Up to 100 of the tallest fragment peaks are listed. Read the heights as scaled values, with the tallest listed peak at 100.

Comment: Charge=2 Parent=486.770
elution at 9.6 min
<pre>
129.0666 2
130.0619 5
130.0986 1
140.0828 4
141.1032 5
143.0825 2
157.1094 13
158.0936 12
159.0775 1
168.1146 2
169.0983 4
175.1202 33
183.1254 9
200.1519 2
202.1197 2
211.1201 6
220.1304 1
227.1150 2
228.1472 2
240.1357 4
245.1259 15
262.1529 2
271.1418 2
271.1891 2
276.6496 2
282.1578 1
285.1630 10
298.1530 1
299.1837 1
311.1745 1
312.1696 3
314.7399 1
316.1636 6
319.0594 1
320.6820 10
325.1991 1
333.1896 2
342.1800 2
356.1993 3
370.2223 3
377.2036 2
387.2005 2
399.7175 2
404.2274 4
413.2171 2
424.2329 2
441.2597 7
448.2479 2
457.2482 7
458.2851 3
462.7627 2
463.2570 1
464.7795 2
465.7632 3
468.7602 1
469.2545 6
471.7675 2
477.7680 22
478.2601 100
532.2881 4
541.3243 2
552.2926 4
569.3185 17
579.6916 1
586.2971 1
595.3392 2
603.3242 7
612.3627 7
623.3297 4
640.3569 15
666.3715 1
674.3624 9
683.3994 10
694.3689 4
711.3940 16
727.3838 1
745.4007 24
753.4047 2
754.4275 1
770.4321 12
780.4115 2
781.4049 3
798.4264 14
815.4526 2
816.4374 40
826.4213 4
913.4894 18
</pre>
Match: RAAAAQAASR
Certainty: 0.99
Other candidates: none
Mods: none | Chemical formula: C38H69N17O13 | Theoretical neutral mass: 971.5261 Da | Intensity explained: 81%
Marked peaks: 478.2601 is p-NH3^2, 816.4374 is y9, 175.1202 is y1, 745.4007 is y8, 477.7680 is p-H2O^2, 569.3185 is b6, 711.3940 is b8, 245.1259 is y2-NH3, 640.3569 is b7, 798.4264 is b9, 157.1094 is y1-H2O, 158.0936 is y1-NH3, 770.4321 is a9, 320.6820 is b7^2, 683.3994 is a8, 285.1630 is b6^2, 674.3624 is y7, 441.2597 is b5, 612.3627 is a7, 603.3242 is y6, 316.1636 is y3-NH3, 211.1201 is b2-NH3, 623.3297 is b7-NH3, 552.2926 is b6-NH3, 694.3689 is b8-NH3, 404.2274 is y4, 532.2881 is y5, 370.2223 is b4, 781.4049 is b9-NH3, 312.1696 is b7-NH3^2, 356.1993 is b8^2, 541.3243 is a6, 262.1529 is y2, 399.7175 is b9^2, 276.6496 is b6-NH3^2, 424.2329 is b5-NH3, 228.1472 is b2, 333.1896 is y3, 271.1418 is internal-AAQ, 200.1519 is a2, 271.1891 is a3, 342.1800 is internal-AAAQ, 143.0825 is internal-AA, 387.2005 is y4-NH3, 780.4115 is b9-H2O, 282.1578 is b3-NH3, 159.0775 is internal-AS, 299.1837 is b3, 727.3838 is y8-H2O, 586.2971 is y6-NH3

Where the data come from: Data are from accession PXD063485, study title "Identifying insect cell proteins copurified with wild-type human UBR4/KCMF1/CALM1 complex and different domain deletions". Derived from Trichoplusia ni. Recorded for this sample: strain: High Five cells; material: purified recombinant human UBR4/KCMF1/CALM1 complex with copurified insect proteins; extract: HisTrap affinity and size-exclusion purification. Digested with trypsin. Spectra were recorded on Orbitrap Exploris 480 using HCD fragmentation.